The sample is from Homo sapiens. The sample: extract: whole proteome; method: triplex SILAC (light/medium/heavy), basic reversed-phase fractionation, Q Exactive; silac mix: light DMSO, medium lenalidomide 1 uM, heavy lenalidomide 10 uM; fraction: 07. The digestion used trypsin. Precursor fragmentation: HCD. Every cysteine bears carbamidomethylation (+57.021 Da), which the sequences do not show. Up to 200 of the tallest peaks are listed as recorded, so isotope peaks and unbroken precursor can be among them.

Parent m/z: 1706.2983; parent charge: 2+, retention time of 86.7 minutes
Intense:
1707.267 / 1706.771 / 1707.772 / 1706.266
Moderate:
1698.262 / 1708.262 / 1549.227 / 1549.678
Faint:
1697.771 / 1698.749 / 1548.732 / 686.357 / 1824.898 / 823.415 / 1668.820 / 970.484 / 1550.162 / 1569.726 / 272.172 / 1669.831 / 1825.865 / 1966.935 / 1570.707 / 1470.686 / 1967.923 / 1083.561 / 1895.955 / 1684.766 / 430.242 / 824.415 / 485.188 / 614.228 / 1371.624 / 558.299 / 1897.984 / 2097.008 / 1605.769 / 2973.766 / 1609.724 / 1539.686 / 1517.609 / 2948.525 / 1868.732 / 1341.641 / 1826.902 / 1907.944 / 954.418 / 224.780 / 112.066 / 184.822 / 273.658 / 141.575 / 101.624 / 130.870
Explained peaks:
m/z 272.172: y2 +PR
m/z 430.242: y4 +GT
m/z 558.299: y5 +Q
m/z 686.357: y6 +Q
m/z 823.415: y7 +H
m/z 970.484: y8 +F
m/z 1083.561: y9 +L
m/z 1341.641: y11 +EE
m/z 1470.686: y12 +E
m/z 1668.820: y14 +VV
m/z 1824.898: y16 +GV
m/z 1895.955: y17 +A
m/z 1570.707: b28^2
m/z 1539.686: y27-H2O^2
m/z 1697.771: precursor-NH3^2
m/z 485.188: internal PEEE
m/z 614.228: internal PEEEE
m/z 824.415: y7 isotope
m/z 1669.831: y14 isotope
m/z 1698.262: precursor-NH3^2 isotope
m/z 1698.749: precursor-NH3^2 2nd isotope
Peptide candidates:
1. TTIPEEEEEEEEAAGVVVEEELFHQQGTPR	probable
Theoretical neutral mass: 3410.5638 Da | Error: +5.4 ppm | Observed mass: 3410.582 Da